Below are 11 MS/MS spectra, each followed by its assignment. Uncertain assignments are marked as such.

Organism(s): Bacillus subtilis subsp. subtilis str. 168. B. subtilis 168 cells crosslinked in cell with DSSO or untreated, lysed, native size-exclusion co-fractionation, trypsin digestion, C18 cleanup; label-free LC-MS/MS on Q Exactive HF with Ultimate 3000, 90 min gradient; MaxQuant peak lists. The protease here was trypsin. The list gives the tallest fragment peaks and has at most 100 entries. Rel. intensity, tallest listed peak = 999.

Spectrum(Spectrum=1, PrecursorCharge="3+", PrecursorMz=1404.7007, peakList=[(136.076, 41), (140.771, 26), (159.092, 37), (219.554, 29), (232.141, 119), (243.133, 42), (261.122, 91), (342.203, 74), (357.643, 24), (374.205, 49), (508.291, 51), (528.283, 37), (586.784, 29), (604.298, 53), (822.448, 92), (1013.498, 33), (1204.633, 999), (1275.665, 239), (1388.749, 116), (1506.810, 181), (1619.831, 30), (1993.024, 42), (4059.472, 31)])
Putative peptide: EIVWVQEEPQNMGAWGYISPYLTEIAPEGVSVQYIGR selected as M+3
Certainty: leaning, 80%
Alternative assignments: EIVWVQEEPQN[Deamidated]MGAWGYISPYLTEIAPEGVSVQYIGR selected as M+2 (doubtful, 5%); other (doubtful, 15%)
The 1 Da shift has two readings: isotope or deamidation.
Neutral mass: 4211.080 Da (M+3 peak)
Peak annotations (best match):
imm. Y: 136.076
imm. W: 159.092
y2: 232.141
b2: 243.133
PY internal: 261.122
b3: 342.203
PYL internal: 374.205
y4: 508.291
b4: 528.283
PYLTE internal: 604.298
y7: 822.448
b8: 1013.498
y11: 1204.633
y12: 1275.665
y13: 1388.749

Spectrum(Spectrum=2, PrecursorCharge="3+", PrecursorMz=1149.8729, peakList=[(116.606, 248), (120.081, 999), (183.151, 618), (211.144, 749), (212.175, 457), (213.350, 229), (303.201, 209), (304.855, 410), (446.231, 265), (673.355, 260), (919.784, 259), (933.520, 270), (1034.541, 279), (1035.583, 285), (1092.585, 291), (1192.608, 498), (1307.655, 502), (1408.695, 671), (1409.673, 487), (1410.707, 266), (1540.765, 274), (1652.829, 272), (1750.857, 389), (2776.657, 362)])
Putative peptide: ETGEVKDQDVFMGDFPIMTDTGTFIINGAE[Methyl]R
Certainty: doubtful, 35%
Alternative assignments: other (leaning, 65%)
Neutral mass: 3446.597 Da
Peak annotations:
imm. F: 120.081
y4: 446.231
y6: 673.355
y8: 933.520
y9: 1034.541
y11: 1192.608
y12: 1307.655
y13: 1408.695
y15: 1652.829

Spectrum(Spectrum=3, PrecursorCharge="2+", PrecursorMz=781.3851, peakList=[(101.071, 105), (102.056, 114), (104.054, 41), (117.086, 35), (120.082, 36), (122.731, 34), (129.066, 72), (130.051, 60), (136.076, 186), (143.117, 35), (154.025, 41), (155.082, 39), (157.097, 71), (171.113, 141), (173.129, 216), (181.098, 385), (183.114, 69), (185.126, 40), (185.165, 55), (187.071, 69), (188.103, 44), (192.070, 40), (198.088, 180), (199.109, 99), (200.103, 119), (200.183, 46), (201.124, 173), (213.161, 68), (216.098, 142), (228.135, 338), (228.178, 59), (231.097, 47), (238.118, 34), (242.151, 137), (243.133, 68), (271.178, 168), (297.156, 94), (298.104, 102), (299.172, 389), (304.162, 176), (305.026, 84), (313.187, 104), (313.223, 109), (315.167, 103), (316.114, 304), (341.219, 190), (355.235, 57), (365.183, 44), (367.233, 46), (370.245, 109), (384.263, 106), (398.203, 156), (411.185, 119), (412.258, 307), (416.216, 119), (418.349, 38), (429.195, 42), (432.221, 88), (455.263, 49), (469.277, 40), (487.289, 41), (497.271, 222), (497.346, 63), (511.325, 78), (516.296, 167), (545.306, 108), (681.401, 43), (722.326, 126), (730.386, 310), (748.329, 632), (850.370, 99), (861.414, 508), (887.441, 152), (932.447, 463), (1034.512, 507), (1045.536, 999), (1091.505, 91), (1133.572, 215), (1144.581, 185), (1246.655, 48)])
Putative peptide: EGELVFNNE[Methyl]PIMR
Certainty: fairly confident, 85%
Alternative assignments: other (doubtful, 15%)
Share of listed intensity explained: 16%
Neutral mass: 1560.756 Da
Peak annotations:
a1: 102.056
imm. M: 104.054
imm. F: 120.082
b2: 187.071
b3-H2O: 298.104
b3: 316.114
b4-H2O: 411.185
b4: 429.195
y4: 516.296
y7: 887.441
y8: 1034.512
y9: 1133.572
y10: 1246.655

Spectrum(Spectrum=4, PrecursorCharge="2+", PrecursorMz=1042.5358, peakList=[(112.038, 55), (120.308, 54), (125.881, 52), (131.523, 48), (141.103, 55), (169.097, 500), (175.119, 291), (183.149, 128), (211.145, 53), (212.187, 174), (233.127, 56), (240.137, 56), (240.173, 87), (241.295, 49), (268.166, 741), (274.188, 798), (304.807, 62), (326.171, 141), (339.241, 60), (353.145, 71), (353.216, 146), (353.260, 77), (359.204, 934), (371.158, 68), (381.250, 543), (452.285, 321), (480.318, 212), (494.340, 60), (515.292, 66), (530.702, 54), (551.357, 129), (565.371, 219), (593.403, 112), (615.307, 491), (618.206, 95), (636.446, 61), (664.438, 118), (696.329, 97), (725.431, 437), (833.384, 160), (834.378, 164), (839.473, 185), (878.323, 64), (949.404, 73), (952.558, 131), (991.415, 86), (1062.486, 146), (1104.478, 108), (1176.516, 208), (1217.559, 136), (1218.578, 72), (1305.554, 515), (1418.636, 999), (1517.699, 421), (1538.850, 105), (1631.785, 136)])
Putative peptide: LAPAVLVIEDIDSMPEDVR selected as M+2
Certainty: fairly confident, 90%
Alternative assignments: none
Share of listed intensity explained: 60%
Neutral mass: 2083.057 Da (M+2 peak)
Peak annotations:
AP-CO internal: 141.103
AP internal: 169.097
y1: 175.119
PAV internal: 268.166
y2: 274.188
b4: 353.216
PAVL internal: 381.250
b5: 452.285
PAVLV internal: 480.318
b6: 565.371
PAVLVI internal: 593.403
y5: 615.307
a7: 636.446
b7: 664.438
y7: 833.384
y10: 1176.516
y11: 1305.554
y12: 1418.636
y13: 1517.699

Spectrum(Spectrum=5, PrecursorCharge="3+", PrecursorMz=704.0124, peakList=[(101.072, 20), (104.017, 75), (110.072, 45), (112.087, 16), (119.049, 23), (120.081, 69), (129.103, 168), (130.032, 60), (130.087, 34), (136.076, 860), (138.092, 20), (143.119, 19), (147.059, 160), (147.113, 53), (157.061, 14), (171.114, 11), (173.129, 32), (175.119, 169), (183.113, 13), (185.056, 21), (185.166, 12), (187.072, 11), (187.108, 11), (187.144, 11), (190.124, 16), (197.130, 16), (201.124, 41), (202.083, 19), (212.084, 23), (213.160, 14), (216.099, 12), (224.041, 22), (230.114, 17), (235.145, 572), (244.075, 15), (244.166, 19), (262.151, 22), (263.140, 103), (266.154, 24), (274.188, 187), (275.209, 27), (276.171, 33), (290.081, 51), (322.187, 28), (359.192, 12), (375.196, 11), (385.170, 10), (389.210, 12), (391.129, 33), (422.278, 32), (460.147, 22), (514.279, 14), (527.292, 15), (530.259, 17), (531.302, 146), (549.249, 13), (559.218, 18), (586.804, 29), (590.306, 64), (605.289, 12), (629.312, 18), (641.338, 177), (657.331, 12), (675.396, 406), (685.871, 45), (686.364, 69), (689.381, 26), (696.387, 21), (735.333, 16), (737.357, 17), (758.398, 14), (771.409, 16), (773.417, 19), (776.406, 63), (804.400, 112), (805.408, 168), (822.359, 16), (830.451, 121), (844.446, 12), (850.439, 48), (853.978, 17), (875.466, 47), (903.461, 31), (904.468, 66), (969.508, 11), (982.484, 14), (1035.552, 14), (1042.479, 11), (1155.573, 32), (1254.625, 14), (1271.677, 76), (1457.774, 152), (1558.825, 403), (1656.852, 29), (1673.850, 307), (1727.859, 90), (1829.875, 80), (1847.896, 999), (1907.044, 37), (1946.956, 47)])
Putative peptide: YVC[+71.0371]DTSVVLNDALDE[+14.0157]GRR
Certainty: doubtful, 25%
Alternative assignments: YVC[+71.0371]DTSVVLNDALDEGR[+14.0157]R (doubtful, 15%); other (tentative, 60%)
Same sequence; the site is what is uncertain.
Neutral mass: 2109.015 Da
Peak annotations (best match):
imm. R-NH3: 112.087
imm. Y: 136.076
y1: 175.119
VL-CO internal: 185.166
DA internal: 187.072
SV internal: 187.108
VL internal: 213.160
a2: 235.145
b2: 263.140
y4++: 266.154
C[+71.0371]D internal: 290.081
C[+71.0371]DT internal: 391.129
y4-NH3: 514.279
y9++: 530.259
y4: 531.302
y10++: 586.804
y12++: 685.871
y7: 830.451
y10-NH3: 1155.573
y11: 1271.677
y13: 1457.774
y14: 1558.825
y15: 1673.850
y16-H2O: 1829.875
y16: 1847.896
y17: 1946.956

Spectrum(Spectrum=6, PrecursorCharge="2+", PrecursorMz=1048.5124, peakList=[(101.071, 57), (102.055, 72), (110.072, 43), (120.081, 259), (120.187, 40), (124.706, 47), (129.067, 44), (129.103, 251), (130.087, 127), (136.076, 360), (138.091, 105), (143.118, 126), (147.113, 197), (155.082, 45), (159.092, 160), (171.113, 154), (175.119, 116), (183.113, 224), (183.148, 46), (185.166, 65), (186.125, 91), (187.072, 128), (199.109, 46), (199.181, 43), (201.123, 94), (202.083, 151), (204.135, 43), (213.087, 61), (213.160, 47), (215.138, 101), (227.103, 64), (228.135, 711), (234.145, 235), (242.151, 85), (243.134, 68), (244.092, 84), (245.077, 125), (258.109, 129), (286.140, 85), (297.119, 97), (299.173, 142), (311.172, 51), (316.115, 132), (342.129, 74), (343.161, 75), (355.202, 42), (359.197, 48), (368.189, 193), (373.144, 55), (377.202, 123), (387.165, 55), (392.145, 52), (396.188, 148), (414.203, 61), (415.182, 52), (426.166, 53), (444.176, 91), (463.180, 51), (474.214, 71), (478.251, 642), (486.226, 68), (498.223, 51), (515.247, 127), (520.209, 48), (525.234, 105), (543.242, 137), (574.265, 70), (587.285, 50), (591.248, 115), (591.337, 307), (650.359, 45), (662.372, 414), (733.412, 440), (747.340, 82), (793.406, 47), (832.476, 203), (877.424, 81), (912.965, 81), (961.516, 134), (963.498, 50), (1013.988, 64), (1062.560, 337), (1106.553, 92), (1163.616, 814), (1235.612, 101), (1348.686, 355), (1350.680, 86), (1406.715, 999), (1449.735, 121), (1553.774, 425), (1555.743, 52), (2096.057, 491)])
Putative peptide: GAVADEFGWTTEVAALTE[Methyl]SK
Certainty: fairly confident, 90%
Alternative assignments: none
Share of listed intensity explained: 64%
Neutral mass: 2095.010 Da
Peak annotations:
a2: 101.071
imm. E: 102.055
imm. F: 120.081
b2: 129.067
y1-H2O: 129.103
y1-NH3: 130.087
AV-CO internal: 143.118
y1: 147.113
imm. W: 159.092
AV internal: 171.113
AD internal: 187.072
LT internal: 215.138
b3: 228.135
y2: 234.145
AVA internal: 242.151
DE internal: 245.077
VAD internal: 286.140
b4: 299.173
ADE internal: 316.115
y3-H2O: 359.197
y3: 377.202
DEF internal: 392.145
b5-H2O: 396.188
b5: 414.203
VADE internal: 415.182
ADEF internal: 463.180
y4: 478.251
a6: 515.247
b6-H2O: 525.234
b6: 543.242
y5: 591.337
y6: 662.372
y7: 733.412
b8: 747.340
y8: 832.476
y9: 961.516
y10: 1062.560
y11: 1163.616
y13: 1406.715
y14: 1553.774

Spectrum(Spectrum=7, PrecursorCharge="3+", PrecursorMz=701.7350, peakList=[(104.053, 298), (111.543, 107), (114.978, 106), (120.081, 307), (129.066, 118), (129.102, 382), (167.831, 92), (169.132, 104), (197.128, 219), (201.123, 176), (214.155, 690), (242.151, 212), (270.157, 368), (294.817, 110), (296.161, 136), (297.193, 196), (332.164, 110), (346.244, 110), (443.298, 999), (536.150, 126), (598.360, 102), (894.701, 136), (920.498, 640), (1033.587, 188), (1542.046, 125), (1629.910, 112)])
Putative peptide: QIALISIMAQIGC[+71.0371]FVPAKK selected as M+1
Certainty: fairly confident, 90%
Alternative assignments: none
Neutral mass: 2102.183 Da (M+1 peak)
Peak annotations:
imm. M: 104.053
imm. F: 120.081
y1-H2O: 129.102
VP-CO internal: 169.132
VP internal: 197.128
IS internal: 201.123
a2: 214.155
b2: 242.151
b3-NH3: 296.161
PAK internal: 297.193
SIM internal: 332.164
y3: 346.244
y4: 443.298
y8: 920.498
y9: 1033.587

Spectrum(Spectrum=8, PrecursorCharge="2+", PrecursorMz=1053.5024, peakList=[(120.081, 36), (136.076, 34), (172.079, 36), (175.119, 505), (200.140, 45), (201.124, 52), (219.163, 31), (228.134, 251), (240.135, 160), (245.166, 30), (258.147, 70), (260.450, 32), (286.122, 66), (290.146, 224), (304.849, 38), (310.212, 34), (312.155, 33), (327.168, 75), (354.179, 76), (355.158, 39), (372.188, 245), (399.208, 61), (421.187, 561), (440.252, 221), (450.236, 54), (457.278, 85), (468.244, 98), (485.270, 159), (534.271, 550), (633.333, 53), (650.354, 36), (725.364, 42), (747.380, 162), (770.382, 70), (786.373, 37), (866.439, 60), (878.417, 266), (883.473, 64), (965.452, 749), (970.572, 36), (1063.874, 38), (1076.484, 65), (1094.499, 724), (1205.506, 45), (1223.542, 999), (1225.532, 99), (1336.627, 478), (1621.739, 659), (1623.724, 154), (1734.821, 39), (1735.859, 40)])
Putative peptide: unidentified
Neutral mass: 2104.990 Da

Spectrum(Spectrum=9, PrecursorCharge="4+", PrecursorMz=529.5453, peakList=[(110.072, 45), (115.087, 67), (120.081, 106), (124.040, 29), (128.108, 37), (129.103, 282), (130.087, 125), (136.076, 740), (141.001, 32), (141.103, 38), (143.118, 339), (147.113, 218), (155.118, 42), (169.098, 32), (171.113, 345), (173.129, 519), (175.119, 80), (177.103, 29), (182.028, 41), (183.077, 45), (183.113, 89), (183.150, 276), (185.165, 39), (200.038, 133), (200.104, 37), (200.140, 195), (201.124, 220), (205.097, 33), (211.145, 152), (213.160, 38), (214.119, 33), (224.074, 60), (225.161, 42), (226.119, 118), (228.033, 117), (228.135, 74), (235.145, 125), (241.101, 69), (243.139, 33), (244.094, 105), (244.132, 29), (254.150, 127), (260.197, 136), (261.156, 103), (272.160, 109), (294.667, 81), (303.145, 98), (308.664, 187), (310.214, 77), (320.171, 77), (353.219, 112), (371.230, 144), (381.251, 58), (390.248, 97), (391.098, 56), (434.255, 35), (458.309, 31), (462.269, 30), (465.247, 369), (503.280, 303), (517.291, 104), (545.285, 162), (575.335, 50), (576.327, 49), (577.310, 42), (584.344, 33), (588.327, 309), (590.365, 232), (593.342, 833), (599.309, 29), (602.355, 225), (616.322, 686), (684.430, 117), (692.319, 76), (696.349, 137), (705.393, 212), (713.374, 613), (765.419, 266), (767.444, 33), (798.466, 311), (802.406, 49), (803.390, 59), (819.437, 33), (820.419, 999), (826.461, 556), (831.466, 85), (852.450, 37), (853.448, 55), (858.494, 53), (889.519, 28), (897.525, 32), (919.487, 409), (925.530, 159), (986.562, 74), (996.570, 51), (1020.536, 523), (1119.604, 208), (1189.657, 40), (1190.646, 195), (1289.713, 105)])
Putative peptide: YRPQAPIVAVTVN[Deamidated]DSISRK
Certainty: confident, 99%
Alternative assignments: none
Share of listed intensity explained: 68%
Neutral mass: 2114.152 Da
Peak annotations:
y1-H2O: 129.103
y1-NH3: 130.087
imm. Y: 136.076
AP-CO internal: 141.103
VA-CO internal: 143.118
y1: 147.113
AP internal: 169.098
VA internal: 171.113
VT-CO internal: 173.129
VT-H2O internal: 183.113
PI-CO internal: 183.150
IV-CO internal: 185.165
QA internal: 200.104
VT internal: 201.124
PI internal: 211.145
IV internal: 213.160
PQ internal: 226.119
AVT-H2O internal: 254.150
AVT internal: 272.160
b2-NH3: 303.145
b5++: 308.664
PIV internal: 310.214
b2: 320.171
VAVT internal: 371.230
APIV internal: 381.251
y3: 390.248
a4: 517.291
b4: 545.285
a5: 588.327
y5: 590.365
b5: 616.322
b6-NH3: 696.349
y6: 705.393
b6: 713.374
a7: 798.466
y7-H2O: 802.406
y7-NH3: 803.390
y7: 820.419
b7: 826.461
y8: 919.487
b8: 925.530
b9: 996.570
y9: 1020.536
y10: 1119.604
y11: 1190.646
y12: 1289.713

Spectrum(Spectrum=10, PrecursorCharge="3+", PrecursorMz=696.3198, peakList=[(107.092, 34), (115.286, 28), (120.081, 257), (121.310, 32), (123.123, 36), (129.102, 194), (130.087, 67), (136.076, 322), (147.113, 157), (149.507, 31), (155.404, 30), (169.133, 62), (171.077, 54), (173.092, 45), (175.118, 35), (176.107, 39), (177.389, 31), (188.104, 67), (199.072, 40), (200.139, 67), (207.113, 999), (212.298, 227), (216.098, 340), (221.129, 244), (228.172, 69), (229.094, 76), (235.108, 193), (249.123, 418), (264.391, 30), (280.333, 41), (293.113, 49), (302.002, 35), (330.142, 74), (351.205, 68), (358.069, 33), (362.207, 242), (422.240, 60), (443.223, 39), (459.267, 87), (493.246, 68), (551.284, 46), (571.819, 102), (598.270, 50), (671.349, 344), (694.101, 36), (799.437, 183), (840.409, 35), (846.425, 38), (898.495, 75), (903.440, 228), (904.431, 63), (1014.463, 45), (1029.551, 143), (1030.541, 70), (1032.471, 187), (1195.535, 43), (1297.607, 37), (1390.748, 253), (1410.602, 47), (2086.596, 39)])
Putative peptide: SFTNNINTYEGGTHEAGFK
Certainty: confident, 99%
Alternative assignments: none
Share of listed intensity explained: 61%
Neutral mass: 2085.938 Da
Peak annotations:
imm. F: 120.081
y1-H2O: 129.102
y1-NH3: 130.087
imm. Y: 136.076
y1: 147.113
y3++: 176.107
TN-CO internal: 188.104
a2: 207.113
TN internal: 216.098
FT-CO internal: 221.129
NN internal: 229.094
b2: 235.108
FT internal: 249.123
YE internal: 293.113
TNN internal: 330.142
y3: 351.205
y4: 422.240
TNNI internal: 443.223
y5: 551.284
y11++: 598.270
y8: 846.425
y9: 903.440
y10-H2O: 1014.463
y10: 1032.471
y11: 1195.535
y13: 1410.602

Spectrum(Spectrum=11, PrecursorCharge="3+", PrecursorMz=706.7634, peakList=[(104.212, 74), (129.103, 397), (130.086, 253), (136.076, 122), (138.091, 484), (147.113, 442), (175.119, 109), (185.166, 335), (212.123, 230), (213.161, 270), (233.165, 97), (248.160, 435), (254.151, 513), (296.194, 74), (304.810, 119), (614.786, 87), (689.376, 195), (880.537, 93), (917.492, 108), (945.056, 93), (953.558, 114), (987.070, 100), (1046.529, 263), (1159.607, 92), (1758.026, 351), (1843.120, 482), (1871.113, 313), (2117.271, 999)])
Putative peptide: VLLE[Methyl]GNRPATGRPVLLGITK
Certainty: doubtful, 15%
Alternative assignments: VLLEGNRPATGR[Methyl]PVLLGITK (doubtful, 10%); VLLEGNR[Methyl]PATGRPVLLGITK (doubtful, 10%); other (leaning, 65%)
Same sequence; the site is what is uncertain.
Neutral mass: 2117.268 Da
Peak annotations (best match):
y1-H2O: 129.103
y1-NH3: 130.086
y1: 147.113
a2: 185.166
b2: 213.161
y2: 248.160
y18-NH3++: 945.056
y18++: 953.558
b17: 1758.026
a18: 1843.120
b18: 1871.113